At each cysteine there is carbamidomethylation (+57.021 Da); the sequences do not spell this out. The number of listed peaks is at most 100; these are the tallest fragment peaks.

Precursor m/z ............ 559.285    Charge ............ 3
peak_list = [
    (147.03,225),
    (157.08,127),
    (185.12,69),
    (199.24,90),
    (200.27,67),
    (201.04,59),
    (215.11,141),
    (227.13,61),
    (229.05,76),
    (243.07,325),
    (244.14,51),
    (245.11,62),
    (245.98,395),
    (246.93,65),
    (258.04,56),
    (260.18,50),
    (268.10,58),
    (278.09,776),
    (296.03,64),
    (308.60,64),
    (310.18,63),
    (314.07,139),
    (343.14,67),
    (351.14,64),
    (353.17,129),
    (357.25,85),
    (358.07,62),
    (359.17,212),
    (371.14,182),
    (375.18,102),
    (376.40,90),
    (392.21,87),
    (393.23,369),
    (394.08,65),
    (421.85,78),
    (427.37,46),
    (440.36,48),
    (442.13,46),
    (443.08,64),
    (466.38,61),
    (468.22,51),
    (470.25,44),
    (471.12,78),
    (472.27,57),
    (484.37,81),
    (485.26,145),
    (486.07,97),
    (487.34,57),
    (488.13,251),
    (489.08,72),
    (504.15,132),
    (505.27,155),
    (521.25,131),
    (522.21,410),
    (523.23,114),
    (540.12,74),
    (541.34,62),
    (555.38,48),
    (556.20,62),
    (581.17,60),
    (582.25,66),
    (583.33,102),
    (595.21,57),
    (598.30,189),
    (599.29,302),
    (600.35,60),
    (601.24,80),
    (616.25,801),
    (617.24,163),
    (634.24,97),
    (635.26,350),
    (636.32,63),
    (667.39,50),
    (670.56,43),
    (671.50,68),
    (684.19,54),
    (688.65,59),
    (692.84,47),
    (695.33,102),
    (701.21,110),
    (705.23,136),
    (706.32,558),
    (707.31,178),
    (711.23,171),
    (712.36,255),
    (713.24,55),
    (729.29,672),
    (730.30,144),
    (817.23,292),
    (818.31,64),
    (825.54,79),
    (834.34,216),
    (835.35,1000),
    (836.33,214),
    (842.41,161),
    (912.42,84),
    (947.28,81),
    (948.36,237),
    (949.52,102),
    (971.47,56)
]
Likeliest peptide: MNIEQILEAIENMK
Confidence in the match: almost certain
Could also be: none in contention
Modifications: none
Chemical formula: C71H122N18O24S2
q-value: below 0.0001
Source protein: Large ribosomal subunit protein bL12 (rplL, D6GQ77)
Organism: Filifactor alocis
Measured neutral mass: 1674.833 Da
Stretches of unproven order: M1-N2
Marked peaks: y1 147.03 | y2 278.09 | y3 392.21 | y4 521.25 | y5 634.24 | y6 705.23 | y6++ 353.17 | y7 834.34 | y8 947.28 | b2 245.98 | b3 359.17 | b4 488.13 | b5 616.25 | b6 729.29 | b7 842.41 | b8 971.47 | b9++ 522.21 | y4-NH3 504.15 | b2-NH3 229.05 | b4-NH3 471.12 | b5-H2O 598.30 | b6-H2O 711.23 | b4 iso1 489.08 | b6 iso1 730.30

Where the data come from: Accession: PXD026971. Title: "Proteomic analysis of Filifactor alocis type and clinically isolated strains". Organism of origin: Filifactor alocis. The sample was digested using trypsin. Mass spectrometer Orbitrap Fusion, fragmentation HCD. Low-resolution MS/MS; allow 0.5 m/z on fragment masses.